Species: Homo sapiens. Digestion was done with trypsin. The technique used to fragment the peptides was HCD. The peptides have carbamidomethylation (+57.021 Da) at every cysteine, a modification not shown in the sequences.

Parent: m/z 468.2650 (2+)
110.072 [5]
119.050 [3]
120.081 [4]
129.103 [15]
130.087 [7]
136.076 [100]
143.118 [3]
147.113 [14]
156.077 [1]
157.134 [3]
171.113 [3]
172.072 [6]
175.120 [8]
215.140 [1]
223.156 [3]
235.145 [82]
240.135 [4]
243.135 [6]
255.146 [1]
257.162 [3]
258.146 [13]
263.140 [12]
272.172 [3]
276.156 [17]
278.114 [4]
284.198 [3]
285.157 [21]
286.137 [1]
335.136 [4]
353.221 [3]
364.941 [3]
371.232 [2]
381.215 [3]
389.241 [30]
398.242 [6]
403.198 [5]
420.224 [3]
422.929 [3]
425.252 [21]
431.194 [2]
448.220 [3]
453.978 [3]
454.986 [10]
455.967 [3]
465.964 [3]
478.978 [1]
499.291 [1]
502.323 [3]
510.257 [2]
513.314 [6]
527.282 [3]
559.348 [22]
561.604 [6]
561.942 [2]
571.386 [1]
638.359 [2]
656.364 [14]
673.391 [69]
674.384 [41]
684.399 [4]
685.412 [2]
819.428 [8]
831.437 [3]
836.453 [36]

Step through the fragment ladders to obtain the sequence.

The uncharged mass of the precursor at m/z 468.2650 (2+) is 934.515 Da.

From a start of water plus a proton (19.018), the y ions read from the C-terminal end:
y1 147.113: +128.095 = K
y2 276.156: +129.043 = E
y3 389.241: +113.085 = L/I
y4 502.323: +113.082 = L/I
y5 559.348: +57.025 = G
y6 673.391: +114.043 = N
y7 836.453: +163.062 = Y
Last y ion to whole peptide (MH+): 99.07 = V

We match the spectrum to VYNGILEK, calculated mass 934.512 Da. The ladders do not distinguish L from I.

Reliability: 99%
Ions assigned: 147.113 is y1; 276.156 is y2; 389.241 is y3; 502.323 is y4; 559.348 is y5; 673.391 is y6; 836.453 is y7; 263.140 is b2; 129.103 is y1-H2O; 130.087 is y1-NH3; 258.146 is y2-H2O; 371.232 is y3-H2O; 656.364 is y6-NH3; 819.428 is y7-NH3; 235.145 is a2; 143.118 is internal GI-CO; 171.113 is internal GI; 172.072 is internal NG; 215.140 is internal LE-CO; 243.135 is internal LE; 278.114 is internal YN; 284.198 is internal GIL; 285.157 is internal NGI; 335.136 is internal YNG; 398.242 is internal NGIL; 448.220 is internal YNGI; 136.076 is imm Y